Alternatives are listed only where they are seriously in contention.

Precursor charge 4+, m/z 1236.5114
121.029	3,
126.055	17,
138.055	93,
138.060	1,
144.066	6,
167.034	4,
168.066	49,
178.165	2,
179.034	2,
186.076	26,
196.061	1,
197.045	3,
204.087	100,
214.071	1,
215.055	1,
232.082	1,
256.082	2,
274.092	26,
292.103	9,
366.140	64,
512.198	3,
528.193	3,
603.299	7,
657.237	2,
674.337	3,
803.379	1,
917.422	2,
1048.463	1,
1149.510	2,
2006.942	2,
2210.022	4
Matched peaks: 138.055 is HexNAc fragment oxonium | 144.066 is HexNAc fragment oxonium | 168.066 is HexNAc-2H2O oxonium | 186.076 is HexNAc-H2O oxonium | 204.087 is HexNAc oxonium | 274.092 is NeuAc-H2O oxonium | 292.103 is NeuAc oxonium | 366.140 is HexHexNAc oxonium | 512.198 is HexHexNAcFuc oxonium | 528.193 is Hex2HexNAc oxonium | 603.299 is y5 | 657.237 is HexHexNAcNeuAc oxonium | 674.337 is y6 | 803.379 is y7 | 917.422 is y8 | 1048.463 is y9 | 1149.510 is y10 | 2006.942 is Y0 | 2210.022 is Y1
Sequence: AVISMLNETMNEAPEETK carrying about 2936 Da of N-glycan of unsettled composition
How sure: 90%

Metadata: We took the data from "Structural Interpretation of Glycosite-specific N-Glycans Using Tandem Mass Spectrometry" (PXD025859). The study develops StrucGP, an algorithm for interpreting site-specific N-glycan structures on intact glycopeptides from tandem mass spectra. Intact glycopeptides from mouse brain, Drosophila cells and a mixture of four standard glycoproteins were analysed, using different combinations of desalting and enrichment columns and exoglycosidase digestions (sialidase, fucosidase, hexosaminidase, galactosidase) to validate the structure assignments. Recorded for this sample: organism: Mus musculus; material: brain; treatment: untreated; extract: C18 desalting, MAX then HILIC glycopeptide enrichment. Cleavage enzyme: trypsin. Instrument: Orbitrap Fusion Lumos; fragmentation: HCD.